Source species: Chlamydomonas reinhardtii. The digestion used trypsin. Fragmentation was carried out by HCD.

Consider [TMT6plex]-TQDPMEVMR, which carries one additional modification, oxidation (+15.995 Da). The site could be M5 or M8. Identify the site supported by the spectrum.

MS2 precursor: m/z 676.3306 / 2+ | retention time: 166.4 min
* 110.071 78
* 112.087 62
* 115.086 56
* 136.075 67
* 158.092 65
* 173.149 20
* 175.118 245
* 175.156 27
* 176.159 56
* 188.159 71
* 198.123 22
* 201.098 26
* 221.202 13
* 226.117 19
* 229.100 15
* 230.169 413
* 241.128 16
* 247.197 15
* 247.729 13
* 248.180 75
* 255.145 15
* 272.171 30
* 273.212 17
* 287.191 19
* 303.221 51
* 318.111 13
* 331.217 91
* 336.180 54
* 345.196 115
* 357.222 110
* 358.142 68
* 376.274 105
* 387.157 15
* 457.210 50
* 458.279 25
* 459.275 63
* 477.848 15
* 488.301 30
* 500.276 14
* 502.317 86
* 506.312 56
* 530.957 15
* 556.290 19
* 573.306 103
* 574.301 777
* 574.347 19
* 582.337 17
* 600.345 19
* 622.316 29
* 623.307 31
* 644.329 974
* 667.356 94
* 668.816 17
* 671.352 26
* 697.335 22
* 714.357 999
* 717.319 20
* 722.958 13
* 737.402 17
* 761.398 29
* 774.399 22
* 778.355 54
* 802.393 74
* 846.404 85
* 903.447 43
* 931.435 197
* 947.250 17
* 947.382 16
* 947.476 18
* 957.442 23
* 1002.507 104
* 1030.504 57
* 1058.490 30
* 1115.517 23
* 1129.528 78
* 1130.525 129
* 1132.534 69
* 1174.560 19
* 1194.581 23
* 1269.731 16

b5 at 802.393, b6 at 931.435 and b7 at 1030.504 will fit M8 but will not fit M5. Modification site M8, peptide [TMT6plex]-TQDPMEVM[Oxidation]R.

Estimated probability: 0.99
Assigned peaks: 112.087: imm R-NH3, 158.092: y1-NH3, 175.118: y1, 230.169: tag ion, 303.221: a1, 331.217: b1, 357.222: y3-CH4SO, 358.142: int(PME), 457.210: int(PMEV), 459.275: b2, 556.290: b3-H2O, 574.301: b3, 644.329: precursor-CH4SO++, 671.352: b4, 714.357: y6-CH4SO, 774.399: a5, 778.355: y6, 802.393: b5, 903.447: a6, 931.435: b6, 957.442: y8-CH4SO, 1002.507: a7, 1030.504: b7